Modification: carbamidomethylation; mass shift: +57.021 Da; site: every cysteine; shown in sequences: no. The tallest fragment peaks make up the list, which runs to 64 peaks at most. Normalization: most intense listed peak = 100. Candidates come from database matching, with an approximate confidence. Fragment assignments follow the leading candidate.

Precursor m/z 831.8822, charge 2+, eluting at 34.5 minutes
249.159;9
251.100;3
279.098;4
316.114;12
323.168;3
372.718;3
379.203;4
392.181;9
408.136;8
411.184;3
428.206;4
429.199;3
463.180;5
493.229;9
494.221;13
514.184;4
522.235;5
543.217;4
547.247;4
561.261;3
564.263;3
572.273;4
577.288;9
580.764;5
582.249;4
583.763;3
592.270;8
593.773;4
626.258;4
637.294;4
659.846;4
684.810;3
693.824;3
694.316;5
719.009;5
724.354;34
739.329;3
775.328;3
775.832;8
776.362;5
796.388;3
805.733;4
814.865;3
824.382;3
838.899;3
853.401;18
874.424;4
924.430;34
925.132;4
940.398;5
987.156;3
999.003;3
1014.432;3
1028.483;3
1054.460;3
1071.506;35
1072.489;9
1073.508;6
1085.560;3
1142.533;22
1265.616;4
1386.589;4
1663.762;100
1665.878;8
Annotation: y4+ (577.288), y5+ +F (724.354), y6+ +E (853.401), y7+ +A (924.430), y8+ +F (1071.506), y9+ +A (1142.533), y11+ +DE (1386.589), y12++ +Y (775.328), b3+ +LYD (392.181), b5+ +EA (592.270), b6+ +F (739.329), y8-NH3+ (1054.460), y11-H2O++ (684.810), a2+ (249.159), a5+ (564.263), internal DEA (316.114), internal DEAF (463.180)
Best hit: LYDEAFAEFCNRK 99%
PTMs: only the fixed ones
Chemical formula: C74H107N19O23S
Calculated monoisotopic mass: 1661.7508 Da
Precursor mass error: -0.6 ppm
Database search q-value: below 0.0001
Protein match: Methyltransferase (CCNA_01069, A0A0H3C8J9)
Residues: 94-106
Order not shown by the fragments: C10-K13

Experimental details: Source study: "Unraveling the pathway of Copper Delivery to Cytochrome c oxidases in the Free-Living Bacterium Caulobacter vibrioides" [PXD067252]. The biological source of the sample is Caulobacter vibrioides NA1000. Recorded for this sample: strain: NA1000; material: whole cells. Enzymatic digestion was performed using trypsin. The experiment used timsTOF Pro as its mass spectrometer.